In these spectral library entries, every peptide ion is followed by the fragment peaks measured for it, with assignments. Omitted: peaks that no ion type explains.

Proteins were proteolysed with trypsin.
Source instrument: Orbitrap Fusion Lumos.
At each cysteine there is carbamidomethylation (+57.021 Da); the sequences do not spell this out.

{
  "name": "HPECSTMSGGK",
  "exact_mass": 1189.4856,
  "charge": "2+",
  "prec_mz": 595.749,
  "masses": [1053.428,110.071,235.118,827.338,956.381,147.113,261.156,348.186,346.150,129.102,199.108,204.134,130.086,580.282,227.102,667.311,1026.385,387.133,912.342,969.367,938.358,186.122,843.317,694.263],
  "heights": [100,62,29,29,25,17,17,16,16,15,12,12,9,8,8,8,6,5,5,4,4,4,4,4],
  "ion": ["y10","H immonium","b2","y8","y9","y1","y3","y4","b3-H2O","y1-H2O","int. PE-CO","y2","y1-NH3","y6","int. PE","y7","b10-H2O","int. PEC","b8-H2O","b9-H2O","y9-H2O","y2-H2O","b7","b6-H2O"]
}
Certainty: almost certain, 99%

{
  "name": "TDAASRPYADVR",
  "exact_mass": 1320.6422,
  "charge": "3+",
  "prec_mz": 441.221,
  "masses": [274.187,1105.573,217.082,1220.599,1034.534,720.367,189.087,175.119,136.076,963.500,447.186,257.159,386.215,288.119,159.076,1202.590,115.086,158.092,315.177,199.071,270.107,187.071,112.087,360.687,544.286,143.081,946.471,244.139],
  "heights": [100,33,20,18,15,15,15,13,5,5,5,4,3,3,3,3,3,2,2,2,2,2,1,1,1,1,1,1],
  "ion": ["y2","y10","b2","y11","y9","y6","a2","y1","Y immonium","y8","int. PYAD","y2-NH3","int. AASR","b3","int. AS","y11-H2O","int. AA-CO","y1-NH3","int. ASR","b2-H2O","b3-H2O","int. DA","R-NH3 immonium","y6++","y10-H2O++","int. AA","y8-NH3","int. SR"]
}
Certainty: almost certain, 99%

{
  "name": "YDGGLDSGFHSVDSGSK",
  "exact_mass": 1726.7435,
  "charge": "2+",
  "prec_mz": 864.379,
  "masses": [1107.502,136.075,679.323,1222.531,816.382,378.197,110.071,1449.657,493.226,1020.472,279.097,592.292,343.160,251.102,230.077,1564.684,147.112,393.138,129.102,291.165,234.145,439.191,963.449,1392.629,1089.485,1204.516,1049.430,429.187,130.086,336.118,1350.562,798.371,661.310,516.218,228.134,216.133],
  "heights": [100,97,93,89,89,86,70,70,69,35,33,30,30,30,29,28,26,24,24,23,21,21,21,19,18,18,18,17,15,14,13,13,12,11,10,10],
  "ion": ["y11","Y immonium","y7","y12","y8","y4","H immonium","y15","y5","y10","b2","y6","int. DGGL","a2","int. DGG","y16","y1","b4","y1-H2O","y3","y2","int. HSVD","y9","y14","y11-H2O","y12-H2O","b10","int. SGFH","y1-NH3","b3","b13","y8-H2O","y7-H2O","b10-H2O++","int. GGL","y2-H2O"]
}
Certainty: almost certain, 99%

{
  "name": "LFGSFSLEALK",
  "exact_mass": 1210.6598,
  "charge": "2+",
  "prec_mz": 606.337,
  "masses": [951.512,233.164,120.081,1098.581,261.159,660.391,807.460,894.494,331.233,460.274,933.499,147.113,573.359,318.181,876.482,260.195,205.097,292.128,401.204,129.102,274.118,314.171,379.162,177.102,442.269,540.790,207.113,235.107,130.086,467.256,387.198,477.235,405.212],
  "heights": [100,72,60,27,18,18,16,15,12,10,8,6,6,5,5,5,4,4,4,3,3,3,2,2,2,2,2,1,1,1,1,1,1],
  "ion": ["y9","a2","F immonium","y10","b2","y6","y7","y8","y3","y4","y9-H2O","y1","y5","b3","y8-H2O","y2","int. FG","int. FGS","int. SLEA","y1-H2O","int. FGS-H2O","int. LEA","int. GSFS","int. FG-CO","y4-H2O","y10-H2O++","int. SF-CO","int. SF","y1-NH3","y9-H2O++","b4-H2O","int. FSLE","b4"]
}
Certainty: almost certain, 99%

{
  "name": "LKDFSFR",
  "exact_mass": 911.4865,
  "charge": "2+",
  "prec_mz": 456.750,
  "masses": [671.313,556.286,799.408,782.380,175.119,409.218,305.160,242.186,654.289,357.211,235.107,225.160,653.303,322.186,350.134,158.092,120.081,332.123,263.102,207.113,539.262,244.128],
  "heights": [100,38,37,14,7,6,4,3,3,3,3,2,2,2,2,2,2,2,1,1,1,1],
  "ion": ["y5","y4","y6","y6-NH3","y1","y3","y2-NH3","b2","y5-NH3","b3","int. FS","b2-NH3","y5-H2O","y2","int. DFS","y1-NH3","F immonium","int. DFS-H2O","int. DF","int. FS-CO","y4-NH3","b4-NH3++"]
}
Certainty: almost certain, 99%